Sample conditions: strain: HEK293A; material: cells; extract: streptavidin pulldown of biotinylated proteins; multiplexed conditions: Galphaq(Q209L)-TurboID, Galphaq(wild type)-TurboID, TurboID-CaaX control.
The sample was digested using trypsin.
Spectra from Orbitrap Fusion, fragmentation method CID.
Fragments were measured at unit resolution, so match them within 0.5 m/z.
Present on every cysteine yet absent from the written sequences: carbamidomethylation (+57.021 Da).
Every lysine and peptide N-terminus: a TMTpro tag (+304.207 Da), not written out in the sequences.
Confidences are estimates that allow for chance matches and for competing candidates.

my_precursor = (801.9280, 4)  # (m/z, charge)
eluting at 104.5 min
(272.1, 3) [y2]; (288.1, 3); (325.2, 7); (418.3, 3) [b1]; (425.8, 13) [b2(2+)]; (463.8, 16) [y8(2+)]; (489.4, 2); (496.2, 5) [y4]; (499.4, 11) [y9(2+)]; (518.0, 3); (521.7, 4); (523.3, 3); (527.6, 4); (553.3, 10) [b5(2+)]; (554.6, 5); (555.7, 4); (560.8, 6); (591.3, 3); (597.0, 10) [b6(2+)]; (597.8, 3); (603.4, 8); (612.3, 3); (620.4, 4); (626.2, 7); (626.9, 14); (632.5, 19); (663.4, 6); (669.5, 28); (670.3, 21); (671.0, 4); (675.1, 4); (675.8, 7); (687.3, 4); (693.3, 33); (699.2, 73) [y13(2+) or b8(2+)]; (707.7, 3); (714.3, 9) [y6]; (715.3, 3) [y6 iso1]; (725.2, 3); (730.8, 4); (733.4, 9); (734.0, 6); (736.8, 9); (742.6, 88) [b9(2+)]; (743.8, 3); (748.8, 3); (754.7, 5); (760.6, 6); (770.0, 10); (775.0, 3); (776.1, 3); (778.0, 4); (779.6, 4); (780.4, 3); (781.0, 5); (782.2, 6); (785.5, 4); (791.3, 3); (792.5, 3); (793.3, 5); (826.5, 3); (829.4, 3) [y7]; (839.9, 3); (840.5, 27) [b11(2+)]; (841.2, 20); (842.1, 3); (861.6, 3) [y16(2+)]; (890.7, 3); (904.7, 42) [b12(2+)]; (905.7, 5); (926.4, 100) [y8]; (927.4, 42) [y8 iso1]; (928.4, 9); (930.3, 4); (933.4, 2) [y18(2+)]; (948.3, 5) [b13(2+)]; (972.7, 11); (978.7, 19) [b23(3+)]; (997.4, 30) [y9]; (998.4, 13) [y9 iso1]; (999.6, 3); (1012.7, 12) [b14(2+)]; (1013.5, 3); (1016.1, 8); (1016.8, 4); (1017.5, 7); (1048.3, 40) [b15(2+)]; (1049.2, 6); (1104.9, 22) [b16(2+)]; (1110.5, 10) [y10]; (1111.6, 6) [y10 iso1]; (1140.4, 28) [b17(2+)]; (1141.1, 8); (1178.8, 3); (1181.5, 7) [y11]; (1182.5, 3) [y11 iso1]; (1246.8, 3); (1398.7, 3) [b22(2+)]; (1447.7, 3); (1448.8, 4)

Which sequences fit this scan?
{"LKPSASFGSPVQSEALAPDSMSHPR": 0.99}

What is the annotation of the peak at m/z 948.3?
m/z 948.3 corresponds to b13(2+), i.e. the first 13 residues (LKPSASFGSPVQS), charge 2+.

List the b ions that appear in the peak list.
b1, b2, b5, b6, b9, b11, b12, b13, b14, b15, b16, b17, b22 and b23.

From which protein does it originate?
Bridge-like lipid transfer protein family member 3A (BLTP3A, Q6BDS2), residues 750 to 774.